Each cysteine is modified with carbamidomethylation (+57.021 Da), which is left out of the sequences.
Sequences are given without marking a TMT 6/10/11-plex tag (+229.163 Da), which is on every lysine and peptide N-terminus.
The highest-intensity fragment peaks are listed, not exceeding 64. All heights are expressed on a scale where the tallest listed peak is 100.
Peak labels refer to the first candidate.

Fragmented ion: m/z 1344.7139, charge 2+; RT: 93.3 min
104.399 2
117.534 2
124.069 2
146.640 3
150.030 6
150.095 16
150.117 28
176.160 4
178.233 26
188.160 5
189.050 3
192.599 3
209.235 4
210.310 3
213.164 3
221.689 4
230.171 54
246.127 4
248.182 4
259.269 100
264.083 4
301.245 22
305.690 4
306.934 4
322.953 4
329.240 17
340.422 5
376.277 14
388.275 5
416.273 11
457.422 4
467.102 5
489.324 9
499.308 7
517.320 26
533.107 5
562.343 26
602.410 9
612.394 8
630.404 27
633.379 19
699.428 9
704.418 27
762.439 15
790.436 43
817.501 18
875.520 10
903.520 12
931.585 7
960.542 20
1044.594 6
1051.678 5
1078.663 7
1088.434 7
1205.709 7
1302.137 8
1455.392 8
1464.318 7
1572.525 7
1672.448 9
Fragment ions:
376.277: y1
562.343: y3
633.379: y4
704.418: y5
817.501: y6
1205.709: y10
329.240: b1
416.273: b2
517.320: b3
630.404: b4
790.436: b5
903.520: b6
960.542: b7
499.308: b3-H2O
612.394: b4-H2O
301.245: a1
388.275: a2
489.324: a3
602.410: a4
762.439: a5
875.520: a6
230.171: tag ion
Call: VSTICIGM[+15.9949]AASM[+15.9949]GAFLLAAGEK [0.99]
Molecular formula: C111[13C]8H200N26[15N]2O35S3 | Calculated mass: 2687.4102 Da | Matched intensity: 55% | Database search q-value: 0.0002 | From protein: ATP-dependent Clp protease proteolytic subunit (clpP, P80244) | Location: 88-109 | Protein's organism: Bacillus subtilis | Neutral mass: 2687.413 Da

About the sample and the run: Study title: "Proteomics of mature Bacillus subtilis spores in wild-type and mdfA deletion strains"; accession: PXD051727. Sample: Bacillus subtilis PY79. The sample: strain: PY79; material: mature spores; extract: high pH reversed-phase peptide fraction; fraction: 8. The peptides result from digestion with trypsin. The mass spectrometer was Orbitrap Fusion.